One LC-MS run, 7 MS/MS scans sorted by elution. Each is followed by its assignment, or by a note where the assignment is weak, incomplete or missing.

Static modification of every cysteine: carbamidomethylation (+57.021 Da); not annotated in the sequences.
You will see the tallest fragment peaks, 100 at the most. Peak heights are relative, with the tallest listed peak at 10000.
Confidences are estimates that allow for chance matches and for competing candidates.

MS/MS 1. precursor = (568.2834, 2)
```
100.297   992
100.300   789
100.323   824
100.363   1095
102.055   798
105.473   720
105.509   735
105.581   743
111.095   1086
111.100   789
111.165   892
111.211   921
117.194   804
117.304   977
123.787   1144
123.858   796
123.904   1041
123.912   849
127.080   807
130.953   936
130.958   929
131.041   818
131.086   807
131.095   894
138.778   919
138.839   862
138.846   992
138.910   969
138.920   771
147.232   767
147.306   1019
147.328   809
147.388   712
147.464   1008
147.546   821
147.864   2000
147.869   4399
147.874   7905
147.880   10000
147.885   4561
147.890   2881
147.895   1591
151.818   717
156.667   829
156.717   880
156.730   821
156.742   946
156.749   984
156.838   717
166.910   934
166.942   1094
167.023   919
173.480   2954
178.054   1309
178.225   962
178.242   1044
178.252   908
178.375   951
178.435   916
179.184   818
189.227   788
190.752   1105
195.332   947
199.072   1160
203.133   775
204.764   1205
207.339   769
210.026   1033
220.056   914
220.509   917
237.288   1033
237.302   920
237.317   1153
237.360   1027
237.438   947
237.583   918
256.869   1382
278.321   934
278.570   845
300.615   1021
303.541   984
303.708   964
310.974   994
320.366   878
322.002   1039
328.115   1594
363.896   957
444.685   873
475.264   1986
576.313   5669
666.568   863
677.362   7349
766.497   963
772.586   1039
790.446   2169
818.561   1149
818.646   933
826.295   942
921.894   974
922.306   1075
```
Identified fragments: {"475.264": "y_4", "576.313": "y_5 +T", "677.362": "y_6 +T", "790.446": "y_7 +L", "199.072": "b_2-H2O", "328.115": "b_3-H2O", "102.055": "a_1"}
Call: ESELTTSNVR, high

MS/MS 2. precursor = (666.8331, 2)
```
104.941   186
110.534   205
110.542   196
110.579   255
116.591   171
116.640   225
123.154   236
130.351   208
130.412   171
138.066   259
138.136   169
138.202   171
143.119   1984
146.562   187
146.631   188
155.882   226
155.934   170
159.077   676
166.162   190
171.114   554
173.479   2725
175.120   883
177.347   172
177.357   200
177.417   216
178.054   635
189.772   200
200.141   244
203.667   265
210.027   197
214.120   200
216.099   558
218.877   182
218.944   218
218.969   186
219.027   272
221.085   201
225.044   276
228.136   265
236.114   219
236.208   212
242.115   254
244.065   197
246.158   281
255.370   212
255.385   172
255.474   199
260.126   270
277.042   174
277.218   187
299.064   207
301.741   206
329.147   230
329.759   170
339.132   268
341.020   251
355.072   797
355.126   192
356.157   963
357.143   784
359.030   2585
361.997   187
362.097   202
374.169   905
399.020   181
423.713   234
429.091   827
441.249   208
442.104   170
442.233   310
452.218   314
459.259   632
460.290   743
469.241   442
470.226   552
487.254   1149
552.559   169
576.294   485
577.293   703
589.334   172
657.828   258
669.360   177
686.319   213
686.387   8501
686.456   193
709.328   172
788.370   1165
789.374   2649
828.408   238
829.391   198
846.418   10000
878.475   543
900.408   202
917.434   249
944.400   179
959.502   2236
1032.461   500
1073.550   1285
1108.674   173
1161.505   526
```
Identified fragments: {"175.120": "y_1 +R", "246.158": "y_2 +A", "460.290": "y_4 +TL", "589.334": "y_5 +E", "686.387": "y_6 +P", "846.418": "y_7 +C", "423.713": "y_7 2+", "959.502": "y_8 +I", "1073.550": "y_9 +N", "159.077": "b_2 +TG", "260.126": "b_3 +T", "374.169": "b_4 +N", "487.254": "b_5 +I", "669.360": "y_6-NH3", "828.408": "y_7-H2O", "829.391": "y_7-NH3", "242.115": "b_3-H2O", "356.157": "b_4-H2O", "357.143": "b_4-NH3", "469.241": "b_5-H2O", "470.226": "b_5-NH3", "459.259": "a_5", "657.828": "precursor-H2O 2+", "200.141": "internal NI-CO", "216.099": "internal TN", "228.136": "internal NI"}
Call: TGTNICPETLAR, very high

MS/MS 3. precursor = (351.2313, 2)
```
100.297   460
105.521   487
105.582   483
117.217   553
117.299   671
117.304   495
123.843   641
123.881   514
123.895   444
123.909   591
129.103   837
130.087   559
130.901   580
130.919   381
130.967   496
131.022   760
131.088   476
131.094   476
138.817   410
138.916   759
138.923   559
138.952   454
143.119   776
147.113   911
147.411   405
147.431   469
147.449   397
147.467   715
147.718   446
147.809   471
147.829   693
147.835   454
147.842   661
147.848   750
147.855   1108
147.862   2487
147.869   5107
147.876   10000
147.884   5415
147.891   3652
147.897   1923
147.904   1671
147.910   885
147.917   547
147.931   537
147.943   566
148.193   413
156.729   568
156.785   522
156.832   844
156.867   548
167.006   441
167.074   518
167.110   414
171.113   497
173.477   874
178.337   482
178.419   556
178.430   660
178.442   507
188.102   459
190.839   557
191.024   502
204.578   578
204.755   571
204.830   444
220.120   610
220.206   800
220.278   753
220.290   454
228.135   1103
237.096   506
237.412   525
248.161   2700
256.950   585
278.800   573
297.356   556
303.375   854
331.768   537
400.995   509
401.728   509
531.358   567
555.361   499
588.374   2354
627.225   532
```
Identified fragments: {"147.113": "y_1 +K", "248.161": "y_2 +T", "588.374": "y_6", "171.113": "b_2 +LG", "228.135": "b_3 +G", "129.103": "y_1-H2O", "130.087": "y_1-NH3", "143.119": "a_2"}
Call: LGGLLTK, high

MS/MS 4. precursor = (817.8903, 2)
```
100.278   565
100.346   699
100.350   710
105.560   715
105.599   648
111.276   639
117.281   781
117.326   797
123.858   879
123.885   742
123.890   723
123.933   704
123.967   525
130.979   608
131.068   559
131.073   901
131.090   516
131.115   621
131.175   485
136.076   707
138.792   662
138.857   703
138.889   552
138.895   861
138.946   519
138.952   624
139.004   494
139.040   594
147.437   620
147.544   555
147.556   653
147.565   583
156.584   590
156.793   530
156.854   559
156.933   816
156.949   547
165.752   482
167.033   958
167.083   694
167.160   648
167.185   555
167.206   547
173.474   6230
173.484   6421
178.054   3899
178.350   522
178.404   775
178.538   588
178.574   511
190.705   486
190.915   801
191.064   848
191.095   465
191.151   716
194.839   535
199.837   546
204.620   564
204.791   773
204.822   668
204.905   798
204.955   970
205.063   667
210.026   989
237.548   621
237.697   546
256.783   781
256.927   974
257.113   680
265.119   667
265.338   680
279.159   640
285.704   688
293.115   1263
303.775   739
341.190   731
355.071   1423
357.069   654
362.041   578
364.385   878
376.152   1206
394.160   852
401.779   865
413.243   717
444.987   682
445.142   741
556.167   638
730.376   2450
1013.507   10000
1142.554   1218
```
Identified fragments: {"730.376": "y_6", "1013.507": "y_8 +PW", "1142.554": "y_9 +E", "293.115": "b_2 +YE", "394.160": "b_3 +T", "376.152": "b_3-H2O", "265.119": "a_2", "136.076": "Y immonium"}
Call: YETVEPWPVTEER, high

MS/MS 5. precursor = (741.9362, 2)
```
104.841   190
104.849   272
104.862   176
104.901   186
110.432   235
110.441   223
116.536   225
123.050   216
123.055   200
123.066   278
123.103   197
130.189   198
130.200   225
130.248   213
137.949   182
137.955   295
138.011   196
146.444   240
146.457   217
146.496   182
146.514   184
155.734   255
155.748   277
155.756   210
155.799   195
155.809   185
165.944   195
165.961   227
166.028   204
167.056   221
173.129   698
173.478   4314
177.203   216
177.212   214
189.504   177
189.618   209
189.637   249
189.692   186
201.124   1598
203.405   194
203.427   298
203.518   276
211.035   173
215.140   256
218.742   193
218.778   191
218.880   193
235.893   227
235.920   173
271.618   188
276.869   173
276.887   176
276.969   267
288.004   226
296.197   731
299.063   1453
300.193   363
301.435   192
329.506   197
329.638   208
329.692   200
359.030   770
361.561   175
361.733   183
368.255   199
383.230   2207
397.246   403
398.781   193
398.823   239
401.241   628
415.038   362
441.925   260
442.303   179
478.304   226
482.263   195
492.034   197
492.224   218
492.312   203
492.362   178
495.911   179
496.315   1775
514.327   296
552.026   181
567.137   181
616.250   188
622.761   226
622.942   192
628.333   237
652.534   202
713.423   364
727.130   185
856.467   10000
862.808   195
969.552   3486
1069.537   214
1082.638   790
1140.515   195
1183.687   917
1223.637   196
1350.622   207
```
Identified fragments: {"856.467": "y_8", "969.552": "y_9 +I", "1082.638": "y_10 +I", "1183.687": "y_11 +T", "201.124": "b_2 +SL", "300.193": "b_3 +V", "401.241": "b_4 +T", "514.327": "b_5 +I", "383.230": "b_4-H2O", "496.315": "b_5-H2O", "173.129": "a_2", "215.140": "internal TI"}
Call: SLVTIIPAQNVTAR, high

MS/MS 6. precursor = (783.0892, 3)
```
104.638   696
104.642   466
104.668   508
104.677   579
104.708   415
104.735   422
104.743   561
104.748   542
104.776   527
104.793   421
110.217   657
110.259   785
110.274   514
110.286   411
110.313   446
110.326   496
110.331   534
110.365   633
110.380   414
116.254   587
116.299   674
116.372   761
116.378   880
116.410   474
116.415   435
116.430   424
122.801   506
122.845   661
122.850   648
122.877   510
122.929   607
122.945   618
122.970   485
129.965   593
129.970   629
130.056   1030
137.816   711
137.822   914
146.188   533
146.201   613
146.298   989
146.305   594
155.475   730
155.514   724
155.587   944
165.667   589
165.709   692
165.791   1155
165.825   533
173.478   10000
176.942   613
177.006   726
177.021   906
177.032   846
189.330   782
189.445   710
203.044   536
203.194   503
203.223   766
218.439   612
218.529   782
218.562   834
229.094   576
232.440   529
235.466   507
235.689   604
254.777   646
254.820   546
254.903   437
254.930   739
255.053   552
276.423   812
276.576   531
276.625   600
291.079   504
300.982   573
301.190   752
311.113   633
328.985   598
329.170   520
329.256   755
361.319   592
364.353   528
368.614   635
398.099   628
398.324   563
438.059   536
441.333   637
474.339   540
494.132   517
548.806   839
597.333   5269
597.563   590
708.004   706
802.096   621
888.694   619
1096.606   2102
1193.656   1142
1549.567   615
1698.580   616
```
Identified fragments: {"1096.606": "y_11", "548.806": "y_11 2+", "1193.656": "y_12 +P", "597.333": "y_12 2+"}
Call: LAGAGLDVLSQEPPAADNPLLSAK, low

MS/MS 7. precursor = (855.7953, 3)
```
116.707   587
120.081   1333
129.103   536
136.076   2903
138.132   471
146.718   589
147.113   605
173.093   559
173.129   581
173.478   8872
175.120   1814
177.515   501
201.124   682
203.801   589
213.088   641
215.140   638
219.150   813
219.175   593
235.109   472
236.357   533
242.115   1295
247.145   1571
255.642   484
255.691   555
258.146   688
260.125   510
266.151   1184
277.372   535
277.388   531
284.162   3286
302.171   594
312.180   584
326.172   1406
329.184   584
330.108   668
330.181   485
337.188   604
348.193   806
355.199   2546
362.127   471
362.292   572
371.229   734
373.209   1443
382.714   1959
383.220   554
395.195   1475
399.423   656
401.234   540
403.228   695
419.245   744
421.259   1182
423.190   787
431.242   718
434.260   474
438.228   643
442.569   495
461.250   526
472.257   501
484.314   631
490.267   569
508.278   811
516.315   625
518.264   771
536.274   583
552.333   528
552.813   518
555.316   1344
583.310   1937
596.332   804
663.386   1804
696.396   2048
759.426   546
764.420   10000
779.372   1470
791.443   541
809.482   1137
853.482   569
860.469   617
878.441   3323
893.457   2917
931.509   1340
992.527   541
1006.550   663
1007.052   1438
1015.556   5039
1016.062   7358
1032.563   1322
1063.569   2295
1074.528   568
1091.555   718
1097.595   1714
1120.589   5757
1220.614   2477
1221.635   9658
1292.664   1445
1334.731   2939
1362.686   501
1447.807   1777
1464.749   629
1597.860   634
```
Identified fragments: {"175.120": "y_1 +R", "312.180": "y_2 +H", "596.332": "y_5 +ANV", "764.420": "y_7 +PA", "382.714": "y_7 2+", "893.457": "y_8 +E", "1006.550": "y_9 +L", "1063.569": "y_10 +G", "1120.589": "y_11 +G", "1221.635": "y_12 +T", "1334.731": "y_13 +L", "1447.807": "y_14 +L", "1015.556": "y_20 2+", "201.124": "b_2 +LS", "302.171": "b_3 +T", "373.209": "b_4 +A", "536.274": "b_5 +Y", "438.228": "y_8-H2O 2+", "1007.052": "y_20-NH3 2+", "284.162": "b_3-H2O", "355.199": "b_4-H2O", "518.264": "b_5-H2O", "173.129": "a_2", "508.278": "a_5", "173.093": "internal TA", "213.088": "internal PD", "215.140": "internal LT", "235.109": "internal AY", "242.115": "internal STA-H2O", "258.146": "internal ISG", "260.125": "internal STA", "326.172": "internal PDI", "329.184": "internal LTGG", "371.229": "internal ISGL", "423.190": "internal STAY", "583.310": "internal PDISGL", "136.076": "Y immonium", "1016.062": "y_20 2+ iso1"}
Call: LSTAYPDISGLLLTGGLEPAANVHR, very high

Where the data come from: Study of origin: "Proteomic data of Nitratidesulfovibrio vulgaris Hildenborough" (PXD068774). Source species: Nitratidesulfovibrio vulgaris str. Hildenborough. The study examines how the sulfonamide antibiotic sulfamethoxazole (SMX) affects the physiology and proteome of the sulfate-reducing bacterium Nitratidesulfovibrio vulgaris Hildenborough, which transforms SMX anaerobically. Triplicate cultures grown on hydrogen plus acetate with sulfate, with or without 100 µM SMX, and SMX cultures grown with lactate and sulfate were harvested in stationary phase for label-free shotgun proteomics. Sample conditions: strain: Hildenborough DSM 644; material: whole cell pellet; treatment: no sulfamethoxazole; dose: 0 µM; medium: hydrogen, acetate, sulfate; time: day 31, late stationary phase; extract: tryptic digest of crude extract. Enzyme used for proteolysis: trypsin. Fragmentation: HCD; instrument: Orbitrap Fusion.